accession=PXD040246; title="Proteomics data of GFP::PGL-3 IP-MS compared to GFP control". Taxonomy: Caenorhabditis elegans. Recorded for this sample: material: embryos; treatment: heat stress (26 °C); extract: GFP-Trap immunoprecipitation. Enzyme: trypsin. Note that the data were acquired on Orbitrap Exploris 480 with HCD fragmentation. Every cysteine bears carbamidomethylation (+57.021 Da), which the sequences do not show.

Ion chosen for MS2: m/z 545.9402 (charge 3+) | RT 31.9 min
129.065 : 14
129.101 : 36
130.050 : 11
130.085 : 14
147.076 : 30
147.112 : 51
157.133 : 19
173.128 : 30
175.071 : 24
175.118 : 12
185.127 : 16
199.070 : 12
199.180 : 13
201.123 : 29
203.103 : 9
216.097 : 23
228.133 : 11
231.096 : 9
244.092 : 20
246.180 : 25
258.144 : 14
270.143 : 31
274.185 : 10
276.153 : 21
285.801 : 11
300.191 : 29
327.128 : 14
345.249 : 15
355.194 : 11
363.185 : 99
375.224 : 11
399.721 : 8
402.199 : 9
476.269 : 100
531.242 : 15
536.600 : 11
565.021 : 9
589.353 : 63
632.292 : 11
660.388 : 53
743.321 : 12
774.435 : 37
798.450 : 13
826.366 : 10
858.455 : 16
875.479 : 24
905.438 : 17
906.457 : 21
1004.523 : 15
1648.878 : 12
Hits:
* SSINETETNALISEK (almost certain)
Modified residues: none | Theoretical neutral mass: 1634.7999 Da | Mass error: -0.7 ppm | Matched intensity: 74% | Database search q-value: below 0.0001 | Source protein: Helicase ATP-binding domain-containing protein (drh-3, Q93413) | Location: 883-897 | Measured neutral mass: 1634.799 Da | Residues whose order the peaks leave open: I3-N4
Explained peaks:
129.101 y1-H2O+
130.085 y1-NH3+
147.076 a2+
147.112 y1+
157.133 int(AL-CO)
173.128 int(SI-CO)
175.071 b2+
185.127 int(AL)
201.123 int(SI)
203.103 int(ET-CO)
216.097 int(TN)
228.133 int(IN)
231.096 int(ET)
244.092 int(NE)
258.144 y2-H2O+
270.143 b3-H2O+
276.153 y2+
363.185 y3+
402.199 b4+
476.269 y4+
531.242 b5+
589.353 y5+
632.292 b6+
660.388 y6+
743.321 b7-H2O+
774.435 y7+
858.455 y8-NH3+
875.479 y8+
1004.523 y9+